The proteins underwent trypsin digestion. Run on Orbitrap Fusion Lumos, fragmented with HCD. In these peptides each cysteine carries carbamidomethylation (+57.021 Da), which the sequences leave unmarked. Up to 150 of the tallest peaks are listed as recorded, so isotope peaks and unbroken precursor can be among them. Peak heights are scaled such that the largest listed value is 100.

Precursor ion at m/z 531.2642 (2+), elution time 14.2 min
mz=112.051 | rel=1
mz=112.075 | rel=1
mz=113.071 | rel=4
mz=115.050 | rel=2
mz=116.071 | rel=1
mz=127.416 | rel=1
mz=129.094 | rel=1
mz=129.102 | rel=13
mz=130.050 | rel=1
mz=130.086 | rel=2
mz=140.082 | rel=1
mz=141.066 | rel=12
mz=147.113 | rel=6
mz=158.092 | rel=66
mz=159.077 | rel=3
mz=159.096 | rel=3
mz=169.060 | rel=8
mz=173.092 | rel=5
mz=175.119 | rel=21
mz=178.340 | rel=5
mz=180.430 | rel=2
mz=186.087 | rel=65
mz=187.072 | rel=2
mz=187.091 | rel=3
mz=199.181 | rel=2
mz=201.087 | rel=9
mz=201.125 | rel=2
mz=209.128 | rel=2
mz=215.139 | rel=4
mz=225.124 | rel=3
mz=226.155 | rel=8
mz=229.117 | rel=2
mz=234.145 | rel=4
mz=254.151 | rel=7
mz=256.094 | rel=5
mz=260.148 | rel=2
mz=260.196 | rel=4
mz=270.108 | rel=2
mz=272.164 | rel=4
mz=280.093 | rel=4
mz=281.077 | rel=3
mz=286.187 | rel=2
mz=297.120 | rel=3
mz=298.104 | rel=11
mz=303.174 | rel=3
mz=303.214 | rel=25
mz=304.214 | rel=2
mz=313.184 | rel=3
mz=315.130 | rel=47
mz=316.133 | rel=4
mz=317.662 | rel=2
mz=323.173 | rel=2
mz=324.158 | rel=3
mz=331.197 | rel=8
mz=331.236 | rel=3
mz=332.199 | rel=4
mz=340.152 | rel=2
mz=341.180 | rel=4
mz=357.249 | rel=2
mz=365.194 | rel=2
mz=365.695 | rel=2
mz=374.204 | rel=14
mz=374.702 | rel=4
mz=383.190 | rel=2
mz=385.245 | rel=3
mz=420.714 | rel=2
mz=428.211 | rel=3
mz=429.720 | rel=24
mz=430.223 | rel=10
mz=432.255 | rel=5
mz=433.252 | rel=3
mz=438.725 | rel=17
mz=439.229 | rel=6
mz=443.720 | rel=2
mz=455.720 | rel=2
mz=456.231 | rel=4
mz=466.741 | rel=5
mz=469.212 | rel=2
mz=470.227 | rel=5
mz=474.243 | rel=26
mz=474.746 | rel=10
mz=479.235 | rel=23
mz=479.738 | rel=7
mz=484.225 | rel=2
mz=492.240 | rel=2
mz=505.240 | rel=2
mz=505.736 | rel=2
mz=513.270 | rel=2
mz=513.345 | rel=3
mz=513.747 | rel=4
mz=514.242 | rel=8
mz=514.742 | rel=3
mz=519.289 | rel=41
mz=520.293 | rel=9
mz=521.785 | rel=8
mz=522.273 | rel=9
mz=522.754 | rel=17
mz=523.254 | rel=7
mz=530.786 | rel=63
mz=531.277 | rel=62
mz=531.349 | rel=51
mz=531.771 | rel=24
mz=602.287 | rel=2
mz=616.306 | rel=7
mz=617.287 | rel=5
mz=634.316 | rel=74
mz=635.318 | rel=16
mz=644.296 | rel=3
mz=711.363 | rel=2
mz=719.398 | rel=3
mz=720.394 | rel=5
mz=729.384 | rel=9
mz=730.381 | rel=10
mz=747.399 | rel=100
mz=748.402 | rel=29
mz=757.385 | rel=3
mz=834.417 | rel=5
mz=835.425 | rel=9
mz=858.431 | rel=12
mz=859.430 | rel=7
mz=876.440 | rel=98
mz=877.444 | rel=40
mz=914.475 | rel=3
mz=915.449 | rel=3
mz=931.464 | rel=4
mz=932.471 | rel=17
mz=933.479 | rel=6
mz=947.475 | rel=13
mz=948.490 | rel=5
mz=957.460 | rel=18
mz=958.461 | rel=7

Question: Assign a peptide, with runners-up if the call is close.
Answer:
1) NAELDSEKR - very high, 99%

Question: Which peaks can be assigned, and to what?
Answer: a2 (158.092), a2 M+1 (159.096), b2-17 (169.060), internal-AE-28 (173.092), y1 (175.119), b2 (186.087), b2 M+1 (187.091), internal-AE (201.087), internal-LD-28 (201.125), internal-LD (229.117), y4^2 (260.148), y2-17 (286.187), b3-18 (297.120), b3-17 (298.104), y2 (303.214), y2 M+1 (304.214), b3 (315.130), b3 M+1 (316.133), y5^2 (317.662), y6-18^2 (365.194), y6-18^2 M+1 (365.695), y6^2 (374.204), y6^2 M+1 (374.702), b4 (428.211), y7-18^2 (429.720), y7-18^2 M+1 (430.223), y3 (432.255), y7^2 (438.725), y7^2 M+1 (439.229), y8^2 (474.243), y8^2 M+1 (474.746), y4 (519.289), y4 M+1 (520.293), precursor-17^2 (522.754), precursor-17^2 M+1 (523.254), y5-18 (616.306), y5-17 (617.287), y5 (634.316), y5 M+1 (635.318), y6-18 (729.384), y6 (747.399), y6 M+1 (748.402), y7-18 (858.431), y7-18 M+1 (859.430), y7 (876.440), y7 M+1 (877.444), y8 (947.475)

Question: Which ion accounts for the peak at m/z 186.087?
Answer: Identity of m/z 186.087: b2 - the first 2 residues (NA), charge 1+.